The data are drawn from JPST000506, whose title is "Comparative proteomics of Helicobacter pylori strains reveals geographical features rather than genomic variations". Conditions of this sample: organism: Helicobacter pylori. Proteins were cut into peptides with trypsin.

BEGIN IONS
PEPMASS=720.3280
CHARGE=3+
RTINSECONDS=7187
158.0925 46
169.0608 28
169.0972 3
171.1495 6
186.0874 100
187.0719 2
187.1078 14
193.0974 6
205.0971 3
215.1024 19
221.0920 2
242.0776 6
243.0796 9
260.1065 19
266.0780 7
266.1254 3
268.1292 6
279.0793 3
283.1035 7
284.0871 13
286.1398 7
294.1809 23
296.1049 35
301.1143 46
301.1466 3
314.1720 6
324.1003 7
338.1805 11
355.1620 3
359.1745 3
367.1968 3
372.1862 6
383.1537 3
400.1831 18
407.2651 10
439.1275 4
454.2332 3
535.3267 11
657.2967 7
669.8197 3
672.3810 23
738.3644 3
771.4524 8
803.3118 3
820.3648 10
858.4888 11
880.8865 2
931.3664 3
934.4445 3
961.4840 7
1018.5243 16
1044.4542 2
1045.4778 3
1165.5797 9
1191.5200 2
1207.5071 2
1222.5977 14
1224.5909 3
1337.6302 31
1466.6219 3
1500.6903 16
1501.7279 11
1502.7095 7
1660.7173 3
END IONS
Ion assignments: 294.18 y2 +FK, 407.27 y3 +L, 535.33 y4 +Q, 672.38 y5 +H, 771.45 y6 +V, 858.49 y7 +S, 1018.52 y8 +C[+57.0215], 1165.58 y9 +F, 1222.60 y10 +G, 1337.63 y11 +N[+0.9840], 1500.69 y12 +Y, 1660.72 y13 +C[+57.0215], 186.09 b2 +NA, 301.11 b3 +D, 400.18 b4 +V, 169.06 b2-NH3, 283.10 b3-H2O, 284.09 b3-NH3, 383.15 b4-NH3, 158.09 a2, 372.19 a4, 169.10 internal SV-H2O, 187.07 internal AD, 187.11 internal SV, 205.10 internal GF, 215.10 internal DV, 260.11 internal VC[+57.0215], 266.13 internal HQ, 286.14 internal ADV, 296.10 internal C[+57.0215]Y-CO, 314.17 internal DVV, 324.10 internal C[+57.0215]Y, 359.17 internal VVC[+57.0215], 439.13 internal C[+57.0215]YN[+0.9840]
ID: NADVVC[+57.0215]YN[+0.9840]GFC[+57.0215]SVHQLFK
Estimated confidence: 99%
Alternative assignments: n/a
Mods: carbamidomethylation on C6, deamidation on N8 and carbamidomethylation on C11; Intensity explained: 80%; Cleavages seen: 15 of 17; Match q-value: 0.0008; From protein: Quinolinate synthase (nadA, O25910); Protein's organism: Helicobacter pylori; Order not fixed by the main ion series: N1-A2, F17-K18